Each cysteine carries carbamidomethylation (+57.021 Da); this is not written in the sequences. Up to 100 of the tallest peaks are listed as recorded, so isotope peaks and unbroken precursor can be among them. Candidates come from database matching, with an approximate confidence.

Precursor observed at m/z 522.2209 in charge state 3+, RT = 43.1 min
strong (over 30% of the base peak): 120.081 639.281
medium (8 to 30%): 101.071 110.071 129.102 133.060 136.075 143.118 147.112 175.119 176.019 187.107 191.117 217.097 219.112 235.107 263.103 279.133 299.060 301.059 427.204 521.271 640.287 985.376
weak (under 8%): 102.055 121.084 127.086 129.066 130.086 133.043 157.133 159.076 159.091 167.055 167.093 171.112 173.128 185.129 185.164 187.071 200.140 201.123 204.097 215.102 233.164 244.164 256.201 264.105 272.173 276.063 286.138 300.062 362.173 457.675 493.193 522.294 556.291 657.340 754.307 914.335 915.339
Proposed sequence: FDVAFACDPDHDR
Match probability: 0.99
Precursor neutral mass: 1563.641 Da
Identified fragments: 110.07 [immonium H]; 120.08 [immonium F]; 121.08 [immonium F isotope]; 133.04 [immonium C(cam)]; 143.12 [int VA-CO]; 171.11 [int VA]; 175.12 [y1]; 187.11 [int DV-CO]; 191.12 [int AF-CO]; 215.10 [int DV]; 219.11 [int AF]; 235.11 [a2]; 263.10 [b2]; 264.11 [b2 isotope]; 276.06 [int CD]; 286.14 [int DVA]; 362.17 [b3]; 427.20 [y3]; 457.68 [y7^2+]; 493.19 [y8^2+]; 639.28 [y5]; 640.29 [y5 isotope]; 754.31 [y6]; 914.34 [y7]; 915.34 [y7 isotope]; 985.38 [y8]

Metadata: Protein cleavage by trypsin. Note that the data were acquired on Q Exactive with HCD fragmentation.